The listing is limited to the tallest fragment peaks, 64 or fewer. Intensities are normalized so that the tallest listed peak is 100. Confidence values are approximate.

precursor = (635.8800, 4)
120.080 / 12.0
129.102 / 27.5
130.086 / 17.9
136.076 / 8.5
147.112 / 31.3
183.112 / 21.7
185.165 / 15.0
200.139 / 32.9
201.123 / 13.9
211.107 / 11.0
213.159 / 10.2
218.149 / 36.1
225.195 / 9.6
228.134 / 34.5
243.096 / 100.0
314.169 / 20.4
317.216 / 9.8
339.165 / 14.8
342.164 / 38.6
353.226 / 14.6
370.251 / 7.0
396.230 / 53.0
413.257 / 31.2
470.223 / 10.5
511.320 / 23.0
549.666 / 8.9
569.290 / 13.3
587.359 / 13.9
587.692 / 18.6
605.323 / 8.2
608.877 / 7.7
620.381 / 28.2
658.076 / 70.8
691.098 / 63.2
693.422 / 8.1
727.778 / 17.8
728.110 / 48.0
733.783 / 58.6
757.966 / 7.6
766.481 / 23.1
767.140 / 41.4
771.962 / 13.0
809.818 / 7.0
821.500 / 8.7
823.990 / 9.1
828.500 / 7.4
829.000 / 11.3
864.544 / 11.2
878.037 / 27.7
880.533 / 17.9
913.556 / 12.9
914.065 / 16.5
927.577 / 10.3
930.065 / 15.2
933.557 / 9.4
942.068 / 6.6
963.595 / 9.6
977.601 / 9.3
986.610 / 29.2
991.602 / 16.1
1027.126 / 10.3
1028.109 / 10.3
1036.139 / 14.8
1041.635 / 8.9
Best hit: (ac)-AEVQVLVLDGRGHLLGRLAAIVAK (99%)
Precursor mass error: -2.1 ppm
Matched intensity: 62%
Protein: Large ribosomal subunit protein uL13 (RPL13A, P40429)
Peaks accounted for:
y1-H2O+: 129.102
y1-NH3+: 130.086
y1+: 147.112
int(VL-CO): 185.165
y2-H2O+: 200.139
y2-NH3+: 201.123
int(VL): 213.159
y2+: 218.149
int(VQ): 228.134
b2+: 243.096
a3+: 314.169
y3+: 317.216
b3+: 342.164
b4+: 470.223
y15+++: 511.320
y16+++: 549.666
b5+: 569.290
y17+++: 587.359
y17+++ isotope: 587.692
y18+++: 620.381
y19+++: 658.076
y20+++: 691.098
y21+++: 733.783
y15-NH3++: 757.966
y15++: 766.481
y23+++: 809.818
y16++: 823.990
y17++: 880.533
y18++: 930.065
y19-H2O++: 977.601
y19++: 986.610
y20++: 1036.139

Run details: Sample origin: Homo sapiens. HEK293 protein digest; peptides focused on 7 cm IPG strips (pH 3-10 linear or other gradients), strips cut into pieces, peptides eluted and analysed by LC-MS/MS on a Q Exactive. Experimental condition: run type: fraction series; strain: HEK293; material: cells; dose: 1 mg peptide; fraction: 06. The protease here was trypsin. Tandem mass spectra were obtained by HCD.